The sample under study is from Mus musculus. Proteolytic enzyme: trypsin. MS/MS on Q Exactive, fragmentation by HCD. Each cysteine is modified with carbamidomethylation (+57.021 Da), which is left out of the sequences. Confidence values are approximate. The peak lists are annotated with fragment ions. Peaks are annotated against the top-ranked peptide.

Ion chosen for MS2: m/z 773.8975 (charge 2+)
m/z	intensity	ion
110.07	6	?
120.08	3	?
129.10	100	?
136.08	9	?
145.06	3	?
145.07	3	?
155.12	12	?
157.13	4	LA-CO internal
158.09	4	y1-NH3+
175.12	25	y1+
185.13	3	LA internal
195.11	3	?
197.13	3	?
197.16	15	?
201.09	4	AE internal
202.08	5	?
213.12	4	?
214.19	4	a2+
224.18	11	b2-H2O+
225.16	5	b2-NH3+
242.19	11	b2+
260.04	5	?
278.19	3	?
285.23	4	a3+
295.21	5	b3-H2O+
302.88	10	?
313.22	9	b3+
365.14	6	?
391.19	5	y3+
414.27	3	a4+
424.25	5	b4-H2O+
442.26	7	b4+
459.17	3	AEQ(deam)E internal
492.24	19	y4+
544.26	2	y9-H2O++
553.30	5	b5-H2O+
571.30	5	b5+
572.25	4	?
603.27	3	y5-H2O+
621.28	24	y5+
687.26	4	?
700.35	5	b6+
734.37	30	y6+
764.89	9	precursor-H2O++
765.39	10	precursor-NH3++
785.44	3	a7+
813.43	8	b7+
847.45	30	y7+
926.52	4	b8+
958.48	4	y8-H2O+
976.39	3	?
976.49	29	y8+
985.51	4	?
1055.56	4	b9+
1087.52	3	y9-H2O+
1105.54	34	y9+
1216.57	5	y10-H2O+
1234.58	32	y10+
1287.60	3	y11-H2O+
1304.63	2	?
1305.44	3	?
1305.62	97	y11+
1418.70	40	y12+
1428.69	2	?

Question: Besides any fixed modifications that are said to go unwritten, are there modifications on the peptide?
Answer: Yes. Reportable: deamidation on Q5.

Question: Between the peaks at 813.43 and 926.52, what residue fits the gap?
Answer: The distance between the peaks is 113.09, which fits the residue mass of leucine or isoleucine (L/I), 113.08.

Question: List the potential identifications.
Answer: KLAEQ(deam)ELIETSER (99%)

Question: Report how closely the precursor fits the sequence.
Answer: The computed m/z is 773.9016; the error is therefore -5.3 ppm.

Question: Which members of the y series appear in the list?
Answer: y1, y3, y4, y5, y6, y7, y8, y9, y10, y11 and y12.

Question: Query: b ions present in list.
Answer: b2, b3, b4, b5, b6, b7, b8 and b9.

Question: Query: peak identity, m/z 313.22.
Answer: The annotation at m/z 313.22 is b3+, which stands for the first 3 residues (KLA), charge 1+.